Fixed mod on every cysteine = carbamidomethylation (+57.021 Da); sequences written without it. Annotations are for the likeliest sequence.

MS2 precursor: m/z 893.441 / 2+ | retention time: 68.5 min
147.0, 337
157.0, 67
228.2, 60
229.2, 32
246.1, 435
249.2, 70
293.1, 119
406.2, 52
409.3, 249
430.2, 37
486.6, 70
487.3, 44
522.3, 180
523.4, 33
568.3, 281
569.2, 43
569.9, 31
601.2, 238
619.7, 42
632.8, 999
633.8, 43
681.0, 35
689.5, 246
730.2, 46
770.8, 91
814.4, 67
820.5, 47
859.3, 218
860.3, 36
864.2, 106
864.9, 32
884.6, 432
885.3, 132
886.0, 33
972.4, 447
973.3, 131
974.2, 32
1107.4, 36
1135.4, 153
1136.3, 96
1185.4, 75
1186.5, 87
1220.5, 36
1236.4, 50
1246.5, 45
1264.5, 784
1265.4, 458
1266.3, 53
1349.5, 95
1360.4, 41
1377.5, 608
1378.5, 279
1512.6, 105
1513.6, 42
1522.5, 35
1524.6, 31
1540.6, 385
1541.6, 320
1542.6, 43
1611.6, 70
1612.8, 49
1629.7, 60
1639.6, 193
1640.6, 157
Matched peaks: 147.0 is y1 +K, 246.1 is y2 +V, 409.3 is y3 +Y, 522.3 is y4 +L, 814.4 is y6 +YE, 1185.4 is y9 +EEI, 1629.7 is y13, 601.2 is b5, 730.2 is b6 +E, 859.3 is b7 +E, 430.2 is b7^2, 972.4 is b8 +I, 1135.4 is b9 +Y, 568.3 is b9^2, 1264.5 is b10 +E, 632.8 is b10^2, 1377.5 is b11 +L, 689.5 is b11^2, 1540.6 is b12 +Y, 770.8 is b12^2, 1639.6 is b13 +V, 228.2 is y2-H2O, 1246.5 is b10-H2O, 1360.4 is b11-NH3, 1107.4 is a9, 1236.4 is a10, 1349.5 is a11, 1512.6 is a12, 884.6 is prec-H2O^2, 885.3 is prec-NH3^2, 523.4 is y4 M+1, 860.3 is b7 M+1, 973.3 is b8 M+1, 1136.3 is b9 M+1, 1265.4 is b10 M+1, 1378.5 is b11 M+1, 1541.6 is b12 M+1, 1640.6 is b13 M+1
Peptide call: RPMTDEEIYELYVK
Certainty: secure, 99%
PTMs: none
Molecular formula: C80H124N18O26S
Calculated monoisotopic mass: 1784.8655 Da
Matched intensity: 87%
Backbone bonds with an ion: 10 of 13
Source protein: N-acetyl-gamma-glutamyl-phosphate reductase (argC, D6GTX7)
Protein positions: 255-268
Organism: Filifactor alocis
Residues whose order the peaks leave open: P2-D5

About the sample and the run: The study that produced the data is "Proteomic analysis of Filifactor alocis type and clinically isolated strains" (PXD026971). Derived from Filifactor alocis. Sample details: material: cells; medium: fastidious anaerobe agar; time: 3 days; extract: tryptic digest (PreOmics iST). Peptides were generated by digestion with trypsin. Fragmentation: HCD; instrument: Orbitrap Fusion. MS2 resolution: low (0.5 m/z tolerance).